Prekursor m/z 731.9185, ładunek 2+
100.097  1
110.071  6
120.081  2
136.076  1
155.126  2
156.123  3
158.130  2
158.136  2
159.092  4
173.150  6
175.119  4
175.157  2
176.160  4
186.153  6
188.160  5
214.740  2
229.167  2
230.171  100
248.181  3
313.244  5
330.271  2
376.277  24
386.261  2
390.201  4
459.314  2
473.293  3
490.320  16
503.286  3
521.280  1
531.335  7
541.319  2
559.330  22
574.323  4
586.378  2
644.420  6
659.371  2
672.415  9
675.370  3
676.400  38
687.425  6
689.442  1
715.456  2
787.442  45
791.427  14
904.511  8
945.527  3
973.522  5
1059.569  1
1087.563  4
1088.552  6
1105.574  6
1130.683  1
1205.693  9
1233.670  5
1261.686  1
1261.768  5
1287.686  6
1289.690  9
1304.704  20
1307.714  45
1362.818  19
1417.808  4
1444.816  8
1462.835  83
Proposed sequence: [+229.1629]-TK[+100.0160]IDWNK[+229.1629]
Confidence: highly likely
Mods: a TMT 6/10/11-plex tag on the N-terminus, succinylation on K2 and a TMT 6/10/11-plex tag on K7
Calculated monoisotopic mass: 1461.8233 Da
Bond coverage: 5 of 6
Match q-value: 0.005
Measured neutral mass: 1461.822 Da
Residues the ladder does not order: T1-K2
Ions assigned:
100.097  1 [unknown]
110.071  6 [unknown]
120.081  2 [unknown]
136.076  1 [unknown]
155.126  2 [unknown]
156.123  3 [unknown]
158.130  2 [unknown]
158.136  2 [unknown]
159.092  4 [imm. W]
173.150  6 [unknown]
175.119  4 [unknown]
175.157  2 [unknown]
176.160  4 [unknown]
186.153  6 [unknown]
188.160  5 [unknown]
214.740  2 [unknown]
229.167  2 [unknown]
230.171  100 [intact tag]
248.181  3 [unknown]
313.244  5 [unknown]
330.271  2 [unknown]
376.277  24 [y1]
386.261  2 [unknown]
390.201  4 [unknown]
459.314  2 [unknown]
473.293  3 [y2-NH3]
490.320  16 [y2]
503.286  3 [unknown]
521.280  1 [unknown]
531.335  7 [a2]
541.319  2 [b2-H2O]
559.330  22 [b2]
574.323  4 [unknown]
586.378  2 [unknown]
644.420  6 [a3]
659.371  2 [y3-NH3]
672.415  9 [b3]
675.370  3 [unknown]
676.400  38 [y3]
687.425  6 [unknown]
689.442  1 [unknown]
715.456  2 [unknown]
787.442  45 [b4]
791.427  14 [y4]
904.511  8 [y5]
945.527  3 [a5]
973.522  5 [b5]
1059.569  1 [a6]
1087.563  4 [b6]
1088.552  6 [unknown]
1105.574  6 [unknown]
1130.683  1 [unknown]
1205.693  9 [unknown]
1233.670  5 [unknown]
1261.686  1 [unknown]
1261.768  5 [unknown]
1287.686  6 [unknown]
1289.690  9 [unknown]
1304.704  20 [unknown]
1307.714  45 [unknown]
1362.818  19 [unknown]
1417.808  4 [unknown]
1444.816  8 [unknown]
1462.835  83 [precursor]

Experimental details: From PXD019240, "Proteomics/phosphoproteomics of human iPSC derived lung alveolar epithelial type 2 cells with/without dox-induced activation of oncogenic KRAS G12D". The sample was prepared from Homo sapiens. Recorded for this sample: strain: iPSC line with NKX2-1 GFP and SFTPC tdTomato reporters; material: iPSC-derived alveolar epithelial type 2 cells; genotype: doxycycline-inducible KRAS G12D in AAVS1; extract: whole proteome; tmt mix: doxycycline vs vehicle. Protein digestion was performed with trypsin. The experiment used Q Exactive HF-X as its mass spectrometer. Processing: isotope clusters collapsed and converted to charge 1; other peaks left as measured.